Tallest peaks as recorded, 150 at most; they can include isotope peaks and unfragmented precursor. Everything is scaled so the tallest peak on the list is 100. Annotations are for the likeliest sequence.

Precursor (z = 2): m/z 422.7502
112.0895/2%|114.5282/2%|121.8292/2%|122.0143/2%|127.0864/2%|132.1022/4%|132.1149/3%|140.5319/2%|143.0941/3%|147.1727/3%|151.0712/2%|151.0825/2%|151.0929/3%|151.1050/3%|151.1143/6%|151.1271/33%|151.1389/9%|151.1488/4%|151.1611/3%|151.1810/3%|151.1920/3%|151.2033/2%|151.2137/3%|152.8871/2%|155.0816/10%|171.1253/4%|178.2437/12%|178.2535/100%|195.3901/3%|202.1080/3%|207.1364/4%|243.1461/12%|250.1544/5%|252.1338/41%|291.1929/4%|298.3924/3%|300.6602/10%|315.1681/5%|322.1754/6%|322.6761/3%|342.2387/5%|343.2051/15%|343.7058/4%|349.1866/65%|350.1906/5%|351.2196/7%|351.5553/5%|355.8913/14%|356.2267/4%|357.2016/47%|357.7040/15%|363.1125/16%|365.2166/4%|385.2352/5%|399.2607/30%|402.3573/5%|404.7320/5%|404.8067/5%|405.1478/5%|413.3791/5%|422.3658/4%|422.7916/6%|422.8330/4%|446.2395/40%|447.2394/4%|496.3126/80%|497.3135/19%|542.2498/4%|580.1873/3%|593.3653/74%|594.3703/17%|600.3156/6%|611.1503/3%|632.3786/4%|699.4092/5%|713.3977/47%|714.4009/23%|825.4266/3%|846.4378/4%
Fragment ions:
127.0864  a2
132.1022  y1
155.0816  b2
252.1338  b3
342.2387  y3
349.1866  b4
350.1906  b4 M+1
365.2166  internal PGPI
399.2607  y4
446.2395  b5
447.2394  b5 M+1
496.3126  y5
497.3135  y5 M+1
593.3653  y6
594.3703  y6 M+1
600.3156  b7
713.3977  b8
714.4009  b8 M+1
Matches:
1) GPPPPGPIL [very high, 99%]
PTMs: none | Mass error: +0.5 ppm | Bond coverage: 7 of 8 | Protein match: Mediator of RNA polymerase II transcription subunit 25 (MED25, Q71SY5) | Protein positions: 627-635 | Protein's organism: Homo sapiens | Residues the ladder does not order: G1-P2

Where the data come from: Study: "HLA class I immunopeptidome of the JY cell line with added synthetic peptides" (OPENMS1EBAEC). Organism of origin: Homo sapiens. Conditions of this sample: strain: JY cell line. Digestion enzyme: none used. Method used for fragmentation: CID.